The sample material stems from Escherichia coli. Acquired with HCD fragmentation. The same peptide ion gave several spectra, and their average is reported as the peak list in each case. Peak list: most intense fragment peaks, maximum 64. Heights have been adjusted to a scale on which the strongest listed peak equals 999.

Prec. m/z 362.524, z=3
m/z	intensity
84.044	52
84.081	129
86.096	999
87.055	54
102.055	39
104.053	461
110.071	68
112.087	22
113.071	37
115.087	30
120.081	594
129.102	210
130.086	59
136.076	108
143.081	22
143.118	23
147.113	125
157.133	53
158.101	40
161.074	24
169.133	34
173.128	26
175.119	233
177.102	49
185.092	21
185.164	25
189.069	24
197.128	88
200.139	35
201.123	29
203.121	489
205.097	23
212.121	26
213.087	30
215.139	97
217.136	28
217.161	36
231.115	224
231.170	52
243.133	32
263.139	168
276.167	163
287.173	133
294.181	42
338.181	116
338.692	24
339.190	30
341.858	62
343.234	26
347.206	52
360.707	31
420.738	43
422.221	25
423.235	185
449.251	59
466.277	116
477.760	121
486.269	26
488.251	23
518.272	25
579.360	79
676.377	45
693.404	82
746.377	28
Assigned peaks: 84.081 K-NH3 immonium, 86.096 L/I immonium, 87.055 N immonium, 104.053 M immonium, 112.087 R-NH3 immonium, 120.081 F immonium, 136.076 Y immonium, 161.074 a2, 175.119 y1, 177.102 int(GF-CO), 189.069 b2, 205.097 int(GF), 338.181 y2, 338.692 y5-NH3++, 339.190 y2 13C, 347.206 y5++, 420.738 y6++, 449.251 y7++, 466.277 y3, 477.760 y8++, 579.360 y4, 676.377 y5-NH3, 693.404 y5
Candidate peptides: {"MGGFNLKYR": "confident"}
Modifications: none | Bond coverage: 8 of 8 | Source protein: Outer membrane protein X (ompX, P0A917) | Residues whose order the peaks leave open: none